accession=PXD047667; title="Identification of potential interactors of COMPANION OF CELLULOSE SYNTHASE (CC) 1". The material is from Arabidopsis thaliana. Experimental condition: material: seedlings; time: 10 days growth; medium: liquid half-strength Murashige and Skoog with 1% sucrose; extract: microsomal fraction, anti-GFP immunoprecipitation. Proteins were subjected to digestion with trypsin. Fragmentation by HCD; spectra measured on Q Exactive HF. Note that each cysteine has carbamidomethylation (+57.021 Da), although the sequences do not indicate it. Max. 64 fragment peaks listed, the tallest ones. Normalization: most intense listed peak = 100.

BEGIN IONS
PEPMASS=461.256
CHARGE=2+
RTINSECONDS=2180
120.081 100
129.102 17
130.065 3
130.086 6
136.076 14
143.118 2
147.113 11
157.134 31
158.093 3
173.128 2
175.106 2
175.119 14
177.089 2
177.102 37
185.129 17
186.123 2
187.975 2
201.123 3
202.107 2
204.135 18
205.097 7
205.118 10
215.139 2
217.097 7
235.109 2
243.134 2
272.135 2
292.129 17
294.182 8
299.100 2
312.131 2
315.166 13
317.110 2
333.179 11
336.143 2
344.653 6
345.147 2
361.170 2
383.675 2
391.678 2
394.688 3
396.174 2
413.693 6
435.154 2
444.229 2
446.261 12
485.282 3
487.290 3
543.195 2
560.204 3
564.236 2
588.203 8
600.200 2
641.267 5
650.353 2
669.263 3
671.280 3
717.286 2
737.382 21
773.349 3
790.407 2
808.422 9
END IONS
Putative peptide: LASGFLEGK, 99%
Modifications: none | Elemental formula: C42H68N10O13 | Intensity explained: 69% | Bonds covered: 7 of 8 | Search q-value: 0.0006 | Order taken from the database: G4-F5
Annotation:
mz,ion
120.081,imm. F
177.102,internal-GF-CO
157.134,a2
737.382,y7
204.135,y2
129.102,y1-H2O
185.129,b2
292.129,internal-SGF
315.166,y3-H2O
446.261,y4
333.179,y3
147.113,y1
808.422,y8
205.097,internal-GF
130.086,y1-NH3
243.134,internal-LE
790.407,y8-H2O
650.353,y6
215.139,internal-LE-CO
186.123,y2-H2O